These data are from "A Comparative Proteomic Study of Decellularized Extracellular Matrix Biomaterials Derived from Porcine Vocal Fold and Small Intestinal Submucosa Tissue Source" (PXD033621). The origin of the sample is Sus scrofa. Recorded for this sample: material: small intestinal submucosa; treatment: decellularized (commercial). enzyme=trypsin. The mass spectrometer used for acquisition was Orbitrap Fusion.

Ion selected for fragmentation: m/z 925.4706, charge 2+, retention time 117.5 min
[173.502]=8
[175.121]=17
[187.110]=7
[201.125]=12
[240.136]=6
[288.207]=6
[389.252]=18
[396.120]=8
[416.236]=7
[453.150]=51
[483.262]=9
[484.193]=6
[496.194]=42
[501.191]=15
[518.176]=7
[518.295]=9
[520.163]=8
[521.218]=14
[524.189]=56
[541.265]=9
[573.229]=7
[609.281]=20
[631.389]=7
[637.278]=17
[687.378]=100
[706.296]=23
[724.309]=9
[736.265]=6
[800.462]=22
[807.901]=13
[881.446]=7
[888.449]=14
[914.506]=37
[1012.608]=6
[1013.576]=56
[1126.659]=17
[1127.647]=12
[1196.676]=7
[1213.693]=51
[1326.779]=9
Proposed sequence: C[Trioxidation]PFGALSIVNLPSNLEK
Confidence in the match: probable, 85%
Not ruled out: none in contention
Chemical formula: C81H132N20O27S
Mass error: -1.4 ppm
Cleavages seen: 8 of 16
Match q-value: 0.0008
Stretches of unproven order: C1-G4, P12-K17
Fragment assignments:
687.378: y6
1013.576: y9
524.189: b5
1213.693: y11
453.150: b4
496.194: a5
914.506: y8
706.296: b7-H2O
800.462: y7
609.281: a6
1126.659: y10
637.278: b6
201.125: int. LS
1326.779: y12
541.265: int. PSNLE
724.309: b7
1196.676: y11-NH3